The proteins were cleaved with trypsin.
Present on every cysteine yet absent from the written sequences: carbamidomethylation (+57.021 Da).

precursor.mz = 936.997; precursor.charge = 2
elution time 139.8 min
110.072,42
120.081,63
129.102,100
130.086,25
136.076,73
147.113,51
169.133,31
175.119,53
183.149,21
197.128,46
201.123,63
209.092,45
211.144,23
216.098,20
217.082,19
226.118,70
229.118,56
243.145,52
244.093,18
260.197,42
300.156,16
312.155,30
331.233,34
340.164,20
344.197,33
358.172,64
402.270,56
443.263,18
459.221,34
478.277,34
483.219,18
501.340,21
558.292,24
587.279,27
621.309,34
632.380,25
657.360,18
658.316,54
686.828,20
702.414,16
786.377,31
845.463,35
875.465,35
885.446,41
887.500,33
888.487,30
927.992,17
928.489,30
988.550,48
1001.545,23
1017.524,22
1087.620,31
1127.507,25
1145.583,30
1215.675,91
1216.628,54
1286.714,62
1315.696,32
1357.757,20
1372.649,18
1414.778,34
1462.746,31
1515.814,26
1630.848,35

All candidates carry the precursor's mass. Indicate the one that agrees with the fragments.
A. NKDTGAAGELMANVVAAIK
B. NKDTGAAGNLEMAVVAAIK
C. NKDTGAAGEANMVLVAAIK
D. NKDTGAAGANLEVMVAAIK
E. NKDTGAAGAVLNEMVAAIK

It's E: NKDTGAAGAVLNEMVAAIK.

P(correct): 99%
Ion assignments: 129.102: y1-H2O | 1215.675: y12 | 226.118: b2-NH3 | 358.172: b3 | 1286.714: y13 | 402.270: y4 | 658.316: b7 | 243.145: b2 | 147.113: y1 | 988.550: y9 | 260.197: y2 | 885.446: b10 | 875.465: y8 | 1630.848: y17 | 459.221: b4 | 621.309: b13(2+) | 1414.778: y15 | 331.233: y3 | 1087.620: y10 | 786.377: b9 | 928.489: precursor-NH3(2+) | 587.279: b6 | 1515.814: y16 | 130.086: y1-NH3 | 632.380: y6 | 501.340: y5 | 340.164: b3-H2O | 216.098: int NE-CO | 686.828: b14(2+) | 1357.757: y14 | 217.082: int DT | 1372.649: b14 | 244.093: int NE | 927.992: precursor-H2O(2+)